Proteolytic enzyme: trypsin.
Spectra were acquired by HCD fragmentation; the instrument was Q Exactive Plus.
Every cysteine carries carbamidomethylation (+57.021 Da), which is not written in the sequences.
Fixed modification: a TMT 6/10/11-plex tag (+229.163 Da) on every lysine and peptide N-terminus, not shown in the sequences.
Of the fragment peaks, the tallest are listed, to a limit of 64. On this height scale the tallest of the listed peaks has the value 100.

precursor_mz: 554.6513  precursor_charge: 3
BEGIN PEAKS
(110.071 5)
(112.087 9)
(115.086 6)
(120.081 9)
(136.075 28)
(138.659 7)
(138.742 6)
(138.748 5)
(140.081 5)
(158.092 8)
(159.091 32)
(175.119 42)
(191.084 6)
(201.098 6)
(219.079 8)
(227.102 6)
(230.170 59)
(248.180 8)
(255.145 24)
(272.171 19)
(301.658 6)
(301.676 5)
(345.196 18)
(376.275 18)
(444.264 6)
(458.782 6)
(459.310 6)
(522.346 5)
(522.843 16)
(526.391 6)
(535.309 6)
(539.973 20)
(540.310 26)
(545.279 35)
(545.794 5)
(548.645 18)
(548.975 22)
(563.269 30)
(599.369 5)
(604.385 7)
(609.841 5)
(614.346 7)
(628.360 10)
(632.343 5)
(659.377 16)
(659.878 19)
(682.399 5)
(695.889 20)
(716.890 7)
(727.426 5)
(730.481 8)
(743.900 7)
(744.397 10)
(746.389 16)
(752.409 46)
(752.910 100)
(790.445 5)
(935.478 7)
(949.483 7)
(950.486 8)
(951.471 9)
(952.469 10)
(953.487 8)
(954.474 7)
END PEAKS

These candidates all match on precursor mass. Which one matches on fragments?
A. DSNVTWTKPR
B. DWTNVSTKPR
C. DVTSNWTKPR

Answer: C

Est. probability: 0.99
Ions assigned: 175.119 (y1), 272.171 (y2), 730.481 (y4), 458.782 (y5^2), 609.841 (y8^2), 659.377 (y9^2), 345.196 (b1), 444.264 (b2), 632.343 (b4), 746.389 (b5), 695.889 (b8^2), 158.092 (y1-NH3), 255.145 (y2-NH3), 548.645 (precursor-H2O^3), 548.975 (precursor-NH3^3), 112.087 (imm R-NH3), 159.091 (imm W), 230.170 (cleaved tag), 659.878 (y9^2 M+1)